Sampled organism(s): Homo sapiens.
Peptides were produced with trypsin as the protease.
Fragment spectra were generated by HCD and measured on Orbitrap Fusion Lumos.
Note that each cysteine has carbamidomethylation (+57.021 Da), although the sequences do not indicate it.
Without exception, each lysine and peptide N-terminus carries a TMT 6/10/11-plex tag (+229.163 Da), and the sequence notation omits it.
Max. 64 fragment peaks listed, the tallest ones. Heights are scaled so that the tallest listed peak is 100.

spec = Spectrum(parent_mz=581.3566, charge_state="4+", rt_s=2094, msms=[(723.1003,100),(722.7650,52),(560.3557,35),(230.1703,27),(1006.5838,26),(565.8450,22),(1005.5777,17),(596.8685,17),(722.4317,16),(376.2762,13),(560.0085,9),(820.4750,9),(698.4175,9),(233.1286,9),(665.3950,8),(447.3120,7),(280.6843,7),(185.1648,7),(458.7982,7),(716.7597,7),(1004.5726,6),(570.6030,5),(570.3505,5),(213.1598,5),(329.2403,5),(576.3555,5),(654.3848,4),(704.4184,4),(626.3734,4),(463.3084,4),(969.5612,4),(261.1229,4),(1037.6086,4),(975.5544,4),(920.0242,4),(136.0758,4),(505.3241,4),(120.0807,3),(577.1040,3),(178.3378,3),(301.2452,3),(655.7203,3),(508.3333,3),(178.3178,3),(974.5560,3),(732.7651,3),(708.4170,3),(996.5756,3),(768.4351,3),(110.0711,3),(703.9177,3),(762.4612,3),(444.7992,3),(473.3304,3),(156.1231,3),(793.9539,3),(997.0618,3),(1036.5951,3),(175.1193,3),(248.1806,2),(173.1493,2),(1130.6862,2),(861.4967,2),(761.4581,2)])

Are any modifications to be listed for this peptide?
Nope.

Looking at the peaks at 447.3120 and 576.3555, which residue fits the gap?
Subtraction gives 129.0435, which matches the residue mass of glutamate (E) (129.0426).

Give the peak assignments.
y1 376.28, y2 447.31, y3 576.36, y7²⁺ 596.87, y8²⁺ 654.38, y9²⁺ 703.92, y10²⁺ 768.44, y12³⁺ 665.40, b1 329.24, b4²⁺ 458.80, b5²⁺ 508.33, b6 1130.69, b6²⁺ 565.85, a1 301.25, p-NH3⁴⁺ 577.10, tag ion 230.17, y9²⁺ isotope 704.42

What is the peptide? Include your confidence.
VTKEVDATSKEAK, probability 0.99